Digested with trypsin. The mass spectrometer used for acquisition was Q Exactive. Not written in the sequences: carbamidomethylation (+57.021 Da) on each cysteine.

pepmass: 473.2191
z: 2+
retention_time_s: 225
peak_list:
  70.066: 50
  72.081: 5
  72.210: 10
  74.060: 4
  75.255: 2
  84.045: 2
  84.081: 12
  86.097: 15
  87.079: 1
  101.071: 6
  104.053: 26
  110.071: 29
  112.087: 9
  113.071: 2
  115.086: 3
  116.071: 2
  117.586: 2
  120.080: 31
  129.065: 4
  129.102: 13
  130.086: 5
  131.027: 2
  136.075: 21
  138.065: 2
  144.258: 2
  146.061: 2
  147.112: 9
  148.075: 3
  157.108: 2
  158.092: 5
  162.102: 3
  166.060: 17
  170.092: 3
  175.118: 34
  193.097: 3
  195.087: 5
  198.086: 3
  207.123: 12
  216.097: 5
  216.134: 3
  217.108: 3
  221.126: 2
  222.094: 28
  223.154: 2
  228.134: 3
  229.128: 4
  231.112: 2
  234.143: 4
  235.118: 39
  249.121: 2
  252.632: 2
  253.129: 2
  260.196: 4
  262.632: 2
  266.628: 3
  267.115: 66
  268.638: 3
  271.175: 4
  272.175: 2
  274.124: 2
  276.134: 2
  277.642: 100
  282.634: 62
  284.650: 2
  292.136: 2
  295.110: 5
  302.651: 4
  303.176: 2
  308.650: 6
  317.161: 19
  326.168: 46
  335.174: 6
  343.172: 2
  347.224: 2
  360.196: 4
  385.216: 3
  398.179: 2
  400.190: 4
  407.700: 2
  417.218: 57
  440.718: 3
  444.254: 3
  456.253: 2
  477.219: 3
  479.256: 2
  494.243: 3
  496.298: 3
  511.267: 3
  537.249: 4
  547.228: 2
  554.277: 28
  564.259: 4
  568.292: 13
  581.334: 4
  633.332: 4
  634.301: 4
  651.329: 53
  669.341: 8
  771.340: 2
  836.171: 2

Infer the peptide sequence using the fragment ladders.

The precursor sits at m/z 473.2191 with charge 2+, so the neutral mass is 944.424 Da.

y ions read from the C-terminal end; the starting point is water plus a proton (19.018):
y1 175.118: +156.100 = R
y2 303.176: +128.058 = Q
y3 360.196: +57.020 = G
y4 417.218: +57.022 = G
y5 554.277: +137.059 = H
y6 651.329: +97.052 = P
Remainder from the last y ion to MH+: 294.10 = a gap that could be F + M(+15.99), or M + Y

These steps get as far as <gap 294.10>PHGGQR, leaving the gaps open.

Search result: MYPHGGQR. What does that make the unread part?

MY accounts for the 294.10 gap (calc. 294.104).
Its calculated mass is 944.429 Da, and the precursor gives 944.424.

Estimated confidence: 0.99
Fragment matches:
mz,ion
175.118,y1
303.176,y2
360.196,y3
417.218,y4
554.277,y5
277.642,y5^2
651.329,y6
326.168,y6^2
407.700,y7^2
295.110,b2
157.108,y1-18
158.092,y1-17
343.172,y3-17
400.190,y4-17
537.249,y5-17
634.301,y6-17
267.115,a2
195.087,HG internal
207.123,PH-28 internal
235.118,PH internal
292.136,PHG internal
398.179,YPH internal
477.219,PHGGQ internal
70.066,imm P
84.045,imm Q-17
101.071,imm Q
104.053,imm M
110.071,imm H
112.087,imm R-17
136.075,imm Y